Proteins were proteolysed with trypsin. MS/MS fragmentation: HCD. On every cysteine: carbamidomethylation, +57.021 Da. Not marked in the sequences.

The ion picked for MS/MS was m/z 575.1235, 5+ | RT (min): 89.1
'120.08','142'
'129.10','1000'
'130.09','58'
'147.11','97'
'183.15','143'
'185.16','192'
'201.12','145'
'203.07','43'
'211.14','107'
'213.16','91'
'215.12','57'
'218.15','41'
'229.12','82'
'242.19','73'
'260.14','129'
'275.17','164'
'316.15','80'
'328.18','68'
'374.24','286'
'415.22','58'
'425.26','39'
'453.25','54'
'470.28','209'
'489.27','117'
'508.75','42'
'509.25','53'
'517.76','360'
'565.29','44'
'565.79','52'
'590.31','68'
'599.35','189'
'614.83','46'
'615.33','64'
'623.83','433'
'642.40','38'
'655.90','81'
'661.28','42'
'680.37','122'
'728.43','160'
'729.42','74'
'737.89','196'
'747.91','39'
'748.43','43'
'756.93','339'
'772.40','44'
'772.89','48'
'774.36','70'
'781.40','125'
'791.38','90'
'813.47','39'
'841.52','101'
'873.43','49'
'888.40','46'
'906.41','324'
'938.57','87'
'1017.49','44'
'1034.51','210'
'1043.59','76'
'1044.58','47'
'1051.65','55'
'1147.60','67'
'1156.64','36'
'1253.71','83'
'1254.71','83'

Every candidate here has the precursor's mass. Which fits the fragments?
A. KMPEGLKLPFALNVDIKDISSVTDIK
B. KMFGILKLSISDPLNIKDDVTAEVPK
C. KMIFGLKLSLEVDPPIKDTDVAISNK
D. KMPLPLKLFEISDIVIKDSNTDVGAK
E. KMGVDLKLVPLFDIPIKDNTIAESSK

Candidate D, KMPLPLKLFEISDIVIKDSNTDVGAK.

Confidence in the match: high, 99%
What each peak is:
mz,ion
120.08,immonium F
129.10,y1-H2O
130.09,y1-NH3
147.11,y1
183.15,int PL-CO
185.16,int IV-CO
201.12,y2-NH3
203.07,int SD
211.14,int PL
213.16,int IV
218.15,y2
229.12,int DI
242.19,int LK
260.14,b2
275.17,y3
316.15,int ISD
328.18,int DIV
374.24,y4
415.22,int SDIV
453.25,b4-NH3
470.28,b4
489.27,y5
508.75,y10-H2O++
509.25,y10-NH3++
517.76,y10++
565.29,y11-H2O++
565.79,y11-NH3++
590.31,y6
599.35,b10++
614.83,y12-H2O++
615.33,y12-NH3++
623.83,y12++
655.90,b11++
680.37,y13++
728.43,int PLKLFE
737.89,y14++
747.91,b13-H2O++
756.93,b13++
772.40,y15-H2O++
772.89,y15-NH3++
774.36,y8-NH3
781.40,y15++
791.38,y8
813.47,b14++
888.40,y9-H2O
906.41,y9
1017.49,y10-NH3
1034.51,y10
1147.60,y11